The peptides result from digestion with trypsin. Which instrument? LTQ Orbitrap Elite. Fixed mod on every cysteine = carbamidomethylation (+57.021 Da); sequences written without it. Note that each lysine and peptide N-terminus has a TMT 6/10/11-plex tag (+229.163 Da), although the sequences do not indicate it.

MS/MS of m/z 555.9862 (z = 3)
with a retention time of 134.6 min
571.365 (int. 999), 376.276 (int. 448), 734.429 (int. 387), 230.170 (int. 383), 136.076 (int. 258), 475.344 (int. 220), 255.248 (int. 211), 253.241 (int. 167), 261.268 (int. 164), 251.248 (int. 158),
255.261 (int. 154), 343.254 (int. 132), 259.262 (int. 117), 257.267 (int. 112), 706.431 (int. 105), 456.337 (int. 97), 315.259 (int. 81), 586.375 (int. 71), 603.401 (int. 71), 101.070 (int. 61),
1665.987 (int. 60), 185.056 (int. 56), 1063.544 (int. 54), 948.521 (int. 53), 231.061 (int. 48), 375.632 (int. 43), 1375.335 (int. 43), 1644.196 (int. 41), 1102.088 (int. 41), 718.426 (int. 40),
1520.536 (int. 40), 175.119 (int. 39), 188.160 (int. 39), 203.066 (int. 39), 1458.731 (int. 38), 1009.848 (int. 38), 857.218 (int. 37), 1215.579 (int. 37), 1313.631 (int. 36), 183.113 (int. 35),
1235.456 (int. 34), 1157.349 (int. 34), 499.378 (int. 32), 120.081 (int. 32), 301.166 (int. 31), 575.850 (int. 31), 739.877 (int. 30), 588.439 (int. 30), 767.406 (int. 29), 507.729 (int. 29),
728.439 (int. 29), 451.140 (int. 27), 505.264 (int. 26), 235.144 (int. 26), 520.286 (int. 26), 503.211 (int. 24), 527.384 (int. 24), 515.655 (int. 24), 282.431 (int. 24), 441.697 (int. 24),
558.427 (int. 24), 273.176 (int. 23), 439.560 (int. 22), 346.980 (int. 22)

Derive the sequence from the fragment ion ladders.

Neutral mass 1664.937 Da (precursor m/z 555.9862, 3+).

y ions in order from the C-terminus, measured from water plus a proton (19.018):
y1 376.276: +357.258 = K(+229.16)
y2 475.344: +99.068 = V
y3 603.401: +128.057 = Q
y4 718.426: +115.025 = D
Gap from the last y ion to MH+: 947.52 = a stretch of undetermined residues

In the b series, reading runs from the N-terminus and begins at a proton (1.007):
b1 343.254: +342.247 = L/I with the terminal +229.16
b2 456.337: +113.083 = L/I
b3 571.365: +115.028 = D
b4 734.429: +163.064 = Y
b6 948.521: +214.092 = maybe D + V; order not shown
b7 1063.544: +115.023 = D
Final b -> MH+ less water: 584.39 = a stretch of undetermined residues

So far the sequence reads LLDY[214.092]DQVK, with masses in place of the unread parts. Leu and Ile weigh the same, so both are written L.

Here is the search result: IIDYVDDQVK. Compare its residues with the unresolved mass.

VD accounts for the 214.092 gap (calc. 214.095).
Peptide mass: 1664.939 Da (calculated).

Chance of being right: 99%
Fragment annotation: 101.070 Q immonium | 136.076 Y immonium | 203.066 internal-DD-CO | 230.170 intact tag | 231.061 internal-DD | 315.259 a1 | 343.254 b1 | 376.276 y1 | 456.337 b2 | 475.344 y2 | 571.365 b3 | 586.375 y3-NH3 | 603.401 y3 | 706.431 a4 | 718.426 y4 | 734.429 b4 | 948.521 b6 | 1063.544 b7